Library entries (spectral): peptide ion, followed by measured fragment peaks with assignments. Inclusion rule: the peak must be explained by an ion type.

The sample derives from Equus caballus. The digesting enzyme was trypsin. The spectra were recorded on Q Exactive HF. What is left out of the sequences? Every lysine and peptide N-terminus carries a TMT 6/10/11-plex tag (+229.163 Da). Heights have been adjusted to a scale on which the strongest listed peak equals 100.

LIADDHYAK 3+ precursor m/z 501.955
110.072/80.6 [Imm-H]
136.076/10.1 [Imm-Y]
225.098/3.3 [int(DH-CO)]
230.170/100.0 [intact tag]
253.093/5.7 [int(DH)]
273.134/2.7 [int(HY-CO)]
301.129/1.4 [int(HY)]
315.259/3.4 [a1+]
343.254/10.0 [b1+]
374.221/1.9 [y4++]
376.275/14.4 [y1+]
430.286/1.6 [y2-NH3+]
438.743/1.2 [b6-H2O++]
447.312/31.7 [y2+]
447.747/4.7 [b6++]
456.338/7.0 [b2+]
527.375/4.1 [b3+]
610.376/20.3 [y3+]
642.402/11.3 [b4+]
757.429/34.4 [b5+]
894.486/1.3 [b6+]
Estimated confidence: high, 99%

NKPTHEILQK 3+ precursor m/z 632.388
110.072/41.8 [Imm-H]
230.170/100.0 [intact tag]
239.114/4.1 [int(TH)]
267.109/7.1 [int(HE)]
344.213/12.7 [b1+]
351.239/17.9 [b2++]
376.275/34.3 [y1+]
450.289/11.7 [b4++]
487.308/6.0 [y2-NH3+]
504.335/37.8 [y2+]
518.819/33.0 [b5++]
519.314/24.4 [b5++ isotope]
583.340/76.2 [b6++]
617.418/42.1 [y3+]
626.388/9.0 [precursor-H2O+++]
639.881/21.8 [b7++]
696.425/10.8 [b8++]
701.470/8.7 [b2+]
730.503/32.9 [y4+]
859.545/17.1 [y5+]
871.585/4.0 [a4+]
899.574/5.0 [b4+]
996.610/7.0 [y6+]
1194.706/13.2 [y8+]
Estimated confidence: high, 99%

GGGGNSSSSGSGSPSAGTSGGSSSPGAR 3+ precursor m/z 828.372
145.061/21.0 [int(SG)]
157.097/18.7 [int(SP-CO)]
167.082/24.1 [int(SP-H2O)]
175.119/23.4 [y1+]
185.092/25.5 [int(SP)]
214.082/16.9 [int(SSG-H2O)]
230.170/8.9 [intact tag]
232.093/10.9 [int(SSG)]
238.119/20.0 [int(PSA-H2O)]
256.129/8.4 [int(PSA)]
271.104/8.6 [int(NSS-H2O)]
289.114/8.1 [int(NSS)]
313.151/9.3 [int(PSAG)]
383.204/28.1 [y4-NH3+]
400.230/50.4 [y4+]
458.256/10.1 [b4+]
487.263/14.0 [y5+]
572.299/41.5 [b5+]
574.295/16.4 [y6+]
631.335/12.9 [a6+]
638.300/15.9 [y15++]
641.321/7.8 [b6-H2O+]
659.331/38.4 [b6+]
661.327/11.1 [y7+]
718.344/24.4 [y8+]
728.353/13.5 [b7-H2O+]
746.364/47.3 [b7+]
775.370/51.2 [y9+]
805.399/9.4 [a8+]
815.383/13.1 [b8-H2O+]
833.396/37.0 [b8+]
862.402/59.5 [y10+]
892.430/9.9 [a9+]
902.416/7.6 [b9-H2O+]
920.427/21.9 [b9+]
963.449/25.7 [y11+]
977.449/23.1 [b10+]
1002.462/10.1 [y12-H2O+]
1020.471/79.7 [y12+]
1036.487/7.8 [a11+]
1064.483/17.2 [b11+]
1091.508/37.0 [y13+]
1121.502/27.3 [b12+]
1160.528/7.6 [y14-H2O+]
1178.539/31.2 [y14+]
1180.540/38.5 [a13+]
1190.522/14.6 [b13-H2O+]
1208.535/52.7 [b13+]
1257.586/15.6 [y15-H2O+]
1275.594/100.0 [y15+]
1419.643/10.7 [y17+]
Estimated confidence: high, 99%

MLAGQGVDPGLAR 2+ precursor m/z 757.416
155.081/5.3 [int(PG)]
158.092/3.8 [y1-NH3+]
175.119/18.9 [y1+]
229.130/2.5 [y2-NH3+]
230.170/83.8 [intact tag]
268.165/4.7 [int(PGL)]
333.215/7.6 [a1+]
339.203/3.7 [int(PGLA)]
361.210/19.9 [b1+]
474.295/11.2 [b2+]
496.288/6.3 [y5-NH3+]
513.314/100.0 [y5+]
545.332/6.9 [b3+]
602.353/4.3 [b4+]
730.411/5.2 [b5+]
748.912/3.2 [precursor-NH3++]
787.434/6.1 [b6+]
886.502/3.2 [b7+]
969.512/2.8 [y10+]
1001.528/28.2 [b8+]
1040.552/3.0 [y11+]
1153.631/3.0 [y12+]
1155.604/2.7 [b10+]
Estimated confidence: high, 99%

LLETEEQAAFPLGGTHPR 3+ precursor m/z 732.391
110.072/22.8 [Imm-H]
120.081/48.4 [Imm-F]
172.108/3.2 [int(QA-CO)]
175.119/9.4 [y1+]
183.149/21.6 [int(PL-CO)]
200.103/4.9 [int(QA)]
211.144/7.8 [int(PL)]
213.087/3.7 [int(ET-H2O)]
230.170/37.1 [intact tag]
231.098/4.7 [int(ET)]
240.098/14.9 [int(EQ-H2O)]
241.082/7.3 [int(EE-H2O)]
255.145/4.5 [y2-NH3+]
258.108/14.0 [int(EQ)]
259.092/7.3 [int(EE)]
272.171/17.0 [y2+]
315.259/3.9 [a1+]
343.254/9.4 [b1+]
360.140/3.6 [int(ETE)]
409.230/5.7 [y3+]
417.732/14.4 [y8++]
456.338/13.1 [b2+]
563.294/9.3 [int(PLGGTH)]
567.299/6.3 [y5+]
585.381/32.9 [b3+]
607.295/4.3 [y6-NH3+]
624.321/38.7 [y6+]
668.417/11.6 [b4-H2O+]
686.428/26.4 [b4+]
737.405/22.7 [y7+]
787.477/6.3 [a5+]
797.460/6.6 [b5-H2O+]
815.471/64.6 [b5+]
817.428/7.5 [y8-NH3+]
834.458/100.0 [y8+]
916.517/5.4 [a6+]
944.513/37.5 [b6+]
981.526/22.3 [y9+]
1052.563/15.8 [y10+]
1072.573/17.4 [b7+]
1123.600/9.3 [y11+]
1143.609/15.9 [b8+]
1214.648/12.4 [b9+]
Estimated confidence: high, 99%

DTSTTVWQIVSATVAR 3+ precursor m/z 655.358
158.092/3.2 [y1-NH3+]
159.092/100.0 [Imm-W]
175.119/18.6 [y1+]
185.165/3.1 [int(IV-CO)]
213.160/2.5 [int(IV)]
214.155/4.5 [int(QI-CO)]
229.130/6.3 [y2-NH3+]
230.170/10.2 [intact tag]
242.114/3.7 [int(SAT-H2O)]
242.150/2.9 [int(QI)]
246.156/4.0 [y2+]
260.124/3.3 [int(SAT)]
286.155/2.5 [int(VW)]
315.145/16.2 [int(WQ)]
328.198/2.7 [y3-NH3+]
345.198/4.1 [b1+]
345.224/3.7 [y3+]
359.192/2.9 [int(VSAT)]
446.245/4.9 [b2+]
446.272/7.0 [y4+]
517.309/11.2 [y5+]
533.277/7.9 [b3+]
604.341/37.9 [y6+]
616.313/7.4 [b4-H2O+]
634.325/12.5 [b4+]
685.400/2.7 [y7-H2O+]
703.409/47.6 [y7+]
707.376/6.6 [a5+]
717.362/28.2 [b5-H2O+]
735.372/47.6 [b5+]
806.445/11.6 [a6+]
816.430/15.6 [b6-H2O+]
816.494/32.7 [y8+]
834.440/53.3 [b6+]
927.525/8.1 [y9-NH3+]
944.553/15.2 [y9+]
1020.520/8.4 [b7+]
1130.631/6.4 [y10+]
1148.578/5.2 [b8+]
Estimated confidence: high, 99%